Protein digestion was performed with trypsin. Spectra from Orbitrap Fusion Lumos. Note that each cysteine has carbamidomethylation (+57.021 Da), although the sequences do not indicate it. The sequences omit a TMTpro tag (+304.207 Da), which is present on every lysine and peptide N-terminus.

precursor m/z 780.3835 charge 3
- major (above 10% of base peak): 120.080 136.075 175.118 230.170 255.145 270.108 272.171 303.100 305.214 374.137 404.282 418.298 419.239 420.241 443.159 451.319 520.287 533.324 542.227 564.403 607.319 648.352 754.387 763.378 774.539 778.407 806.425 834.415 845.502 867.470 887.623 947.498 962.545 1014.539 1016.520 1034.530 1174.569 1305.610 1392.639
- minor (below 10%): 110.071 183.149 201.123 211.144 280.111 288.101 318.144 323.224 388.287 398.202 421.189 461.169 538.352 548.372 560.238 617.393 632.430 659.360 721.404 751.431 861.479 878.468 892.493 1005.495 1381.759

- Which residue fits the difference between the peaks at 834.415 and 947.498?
  Gap of 113.083 observed, consistent with residue mass 113.084 for leucine or isoleucine (L/I).

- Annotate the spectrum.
  175.12 = y1, 272.17 = y2, 419.24 = y3, 520.29 = y4, 607.32 = y5, 754.39 = y6, 867.47 = y7, 1014.54 = y8, 1174.57 = y9, 1305.61 = y10, 1392.64 = y11, 420.24 = b1, 533.32 = b2, 648.35 = b3, 763.38 = b4, 834.42 = b5, 947.50 = b6, 1034.53 = b7, 255.15 = y2-NH3, 1016.52 = b7-H2O, 806.43 = a5, 201.12 = internal-LS, 421.19 = internal-CFL, 120.08 = immonium F, 305.21 = whole tag

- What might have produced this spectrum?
  * DLDDALSMCFLFSTFPR, 99%

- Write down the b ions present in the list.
  b1, b2, b3, b4, b5, b6 and b7.

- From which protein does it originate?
  Pescadillo homolog (Pes1, Q9EQ61), residues 133 to 149.